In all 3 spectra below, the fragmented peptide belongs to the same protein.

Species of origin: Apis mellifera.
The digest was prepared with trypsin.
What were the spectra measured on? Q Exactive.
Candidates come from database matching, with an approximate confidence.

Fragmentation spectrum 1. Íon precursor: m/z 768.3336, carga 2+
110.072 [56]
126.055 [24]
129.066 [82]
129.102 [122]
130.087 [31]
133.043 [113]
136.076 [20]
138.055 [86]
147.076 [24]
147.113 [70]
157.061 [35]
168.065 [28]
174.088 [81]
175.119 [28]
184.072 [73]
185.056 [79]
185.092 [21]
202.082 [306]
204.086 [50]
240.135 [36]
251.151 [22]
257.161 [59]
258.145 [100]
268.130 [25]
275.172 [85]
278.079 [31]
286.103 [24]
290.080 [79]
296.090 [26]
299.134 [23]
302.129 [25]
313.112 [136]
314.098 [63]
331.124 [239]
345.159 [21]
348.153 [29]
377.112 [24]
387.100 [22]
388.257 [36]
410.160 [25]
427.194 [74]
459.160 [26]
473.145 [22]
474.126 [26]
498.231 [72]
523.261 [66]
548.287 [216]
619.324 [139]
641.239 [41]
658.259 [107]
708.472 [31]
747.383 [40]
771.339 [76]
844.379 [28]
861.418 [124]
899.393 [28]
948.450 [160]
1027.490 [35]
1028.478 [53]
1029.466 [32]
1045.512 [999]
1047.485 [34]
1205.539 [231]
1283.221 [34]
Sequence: NSEC[Carbamidomethyl]PSNQAC[Carbamidomethyl]IQK (99%)
Peak identities: 129.102 y1-H2O+ | 130.087 y1-NH3+ | 133.043 immonium C(cam) | 147.113 y1+ | 174.088 a2+ | 184.072 b2-H2O+ | 185.056 b2-NH3+ | 185.092 int. PS | 202.082 b2+ | 257.161 y2-H2O+ | 258.145 y2-NH3+ | 275.172 y2+ | 290.080 int. EC[Carbamidomethyl] | 299.134 int. PSN | 313.112 b3-H2O+ | 314.098 b3-NH3+ | 331.124 b3+ | 345.159 int. AC[Carbamidomethyl]I | 377.112 int. SEC[Carbamidomethyl] | 388.257 y3+ | 427.194 int. PSNQ | 473.145 b4-H2O+ | 474.126 b4-NH3+ | 498.231 int. PSNQA | 523.261 y9++ | 548.287 y4+ | 619.324 y5+ | 658.259 int. PSNQAC[Carbamidomethyl] | 747.383 y6+ | 861.418 y7+ | 948.450 y8+ | 1027.490 y9-H2O+ | 1028.478 y9-NH3+ | 1045.512 y9+ | 1205.539 y10+

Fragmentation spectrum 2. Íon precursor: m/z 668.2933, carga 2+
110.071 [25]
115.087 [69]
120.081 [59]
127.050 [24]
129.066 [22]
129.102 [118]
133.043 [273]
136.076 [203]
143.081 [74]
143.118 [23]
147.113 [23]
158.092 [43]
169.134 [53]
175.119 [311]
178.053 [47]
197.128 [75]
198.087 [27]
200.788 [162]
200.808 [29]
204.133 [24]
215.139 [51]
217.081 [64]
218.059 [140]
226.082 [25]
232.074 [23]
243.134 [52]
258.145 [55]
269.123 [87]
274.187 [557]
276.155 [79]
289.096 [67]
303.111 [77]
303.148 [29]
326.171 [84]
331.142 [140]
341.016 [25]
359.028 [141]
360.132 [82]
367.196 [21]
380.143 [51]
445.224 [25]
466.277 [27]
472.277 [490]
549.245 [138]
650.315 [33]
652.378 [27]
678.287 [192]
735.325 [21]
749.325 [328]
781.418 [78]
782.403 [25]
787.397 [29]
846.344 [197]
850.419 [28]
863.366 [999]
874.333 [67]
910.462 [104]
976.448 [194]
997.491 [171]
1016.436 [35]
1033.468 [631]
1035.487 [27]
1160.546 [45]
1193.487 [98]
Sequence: AAC[Carbamidomethyl]GINAEC[Carbamidomethyl]DVR (99%)
Peak identities: 115.087 a2+ | 133.043 immonium C(cam) | 143.081 b2+ | 158.092 y1-NH3+ | 175.119 y1+ | 218.059 int. C[Carbamidomethyl]G | 232.074 int. AC[Carbamidomethyl] | 274.187 y2+ | 289.096 int. AC[Carbamidomethyl]G | 303.111 b3+ | 331.142 int. C[Carbamidomethyl]GI | 360.132 b4+ | 549.245 y4+ | 678.287 y5+ | 749.325 y6+ | 846.344 y7-NH3+ | 863.366 y7+ | 976.448 y8+ | 1016.436 y9-NH3+ | 1033.468 y9+

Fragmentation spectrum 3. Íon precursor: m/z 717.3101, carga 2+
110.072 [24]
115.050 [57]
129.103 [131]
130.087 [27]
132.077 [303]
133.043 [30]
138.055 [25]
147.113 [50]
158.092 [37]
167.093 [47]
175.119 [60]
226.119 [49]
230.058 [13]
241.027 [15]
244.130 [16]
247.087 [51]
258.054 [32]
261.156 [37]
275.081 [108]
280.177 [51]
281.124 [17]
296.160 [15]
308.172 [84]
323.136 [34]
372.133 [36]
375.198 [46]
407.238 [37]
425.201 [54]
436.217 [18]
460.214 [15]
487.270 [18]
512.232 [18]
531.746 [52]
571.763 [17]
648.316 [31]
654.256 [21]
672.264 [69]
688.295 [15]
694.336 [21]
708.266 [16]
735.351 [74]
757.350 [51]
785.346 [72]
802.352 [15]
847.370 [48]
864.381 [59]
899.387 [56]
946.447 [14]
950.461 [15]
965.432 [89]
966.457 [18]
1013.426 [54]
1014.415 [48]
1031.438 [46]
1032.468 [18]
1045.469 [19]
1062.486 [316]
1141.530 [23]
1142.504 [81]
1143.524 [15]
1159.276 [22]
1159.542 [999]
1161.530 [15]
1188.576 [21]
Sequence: NC[Carbamidomethyl]PPTESC[Carbamidomethyl]INNK (99%)
Peak identities: 129.103 y1-H2O+ | 130.087 y1-NH3+ | 133.043 immonium C(cam) | 147.113 y1+ | 244.130 y2-NH3+ | 247.087 a2+ | 258.054 b2-NH3+ | 261.156 y2+ | 275.081 b2+ | 296.160 int. PPT | 372.133 b3+ | 375.198 y3+ | 425.201 int. PPTE | 512.232 int. PPTES | 531.746 y9++ | 571.763 y10-NH3++ | 648.316 y5+ | 672.264 int. PPTESC[Carbamidomethyl] | 688.295 int. PTESC[Carbamidomethyl]I | 735.351 y6+ | 847.370 y7-NH3+ | 864.381 y7+ | 965.432 y8+ | 1045.469 y9-NH3+ | 1062.486 y9+ | 1141.530 y10-H2O+ | 1142.504 y10-NH3+ | 1159.542 y10+

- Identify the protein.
  Uncharacterized protein LOC551170 isoform X1 (LOC551170, A0A7M7KZT6).